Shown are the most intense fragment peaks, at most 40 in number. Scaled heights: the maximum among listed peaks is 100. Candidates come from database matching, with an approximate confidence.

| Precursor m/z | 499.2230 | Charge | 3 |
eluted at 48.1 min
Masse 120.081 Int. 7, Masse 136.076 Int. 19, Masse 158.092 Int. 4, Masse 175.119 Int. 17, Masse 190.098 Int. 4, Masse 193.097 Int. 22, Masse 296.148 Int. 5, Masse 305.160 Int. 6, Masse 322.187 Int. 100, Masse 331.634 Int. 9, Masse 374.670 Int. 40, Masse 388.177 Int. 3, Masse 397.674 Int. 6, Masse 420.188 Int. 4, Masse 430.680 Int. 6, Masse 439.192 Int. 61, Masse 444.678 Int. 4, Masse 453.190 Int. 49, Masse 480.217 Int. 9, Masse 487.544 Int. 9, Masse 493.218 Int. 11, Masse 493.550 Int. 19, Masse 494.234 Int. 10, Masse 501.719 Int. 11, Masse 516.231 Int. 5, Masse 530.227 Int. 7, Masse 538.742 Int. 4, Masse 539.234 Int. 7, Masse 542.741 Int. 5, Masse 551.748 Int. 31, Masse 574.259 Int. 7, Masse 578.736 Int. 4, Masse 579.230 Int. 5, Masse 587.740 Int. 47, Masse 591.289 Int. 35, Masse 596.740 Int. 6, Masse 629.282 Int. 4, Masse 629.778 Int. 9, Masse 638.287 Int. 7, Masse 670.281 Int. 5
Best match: GYQYLLEPGDFR, carrying a calcium ion in place of two protons (+37.947 Da) at an undetermined site
P(correct): 0.90
Protein match: Beta-crystallin B1 (CRYBB1, P07318)
Protein's organism: Bos taurus
Measured neutral mass: 1494.647 Da
Peak identities: 120.081 = imm. F; 136.076 = imm. Y; 158.092 = y1-NH3; 175.119 = y1; 193.097 = a2; 296.148 = y5(2+); 305.160 = y2-NH3; 322.187 = y2; 420.188 = y3-NH3; 480.217 = y11(3+); 493.218 = prec-H2O(3+); 493.550 = prec-NH3(3+); 494.234 = y4; 574.259 = y9(2+); 591.289 = y5; 629.282 = y10-H2O(2+); 629.778 = y10-NH3(2+); 638.287 = y10(2+)

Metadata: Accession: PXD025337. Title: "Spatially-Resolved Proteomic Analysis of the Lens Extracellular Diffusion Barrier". Sample species: Bos taurus. Conditions of this sample: material: lens cortex (laser capture microdissected). Protein cleavage by trypsin. Instrument and fragmentation method: Q Exactive Plus, HCD.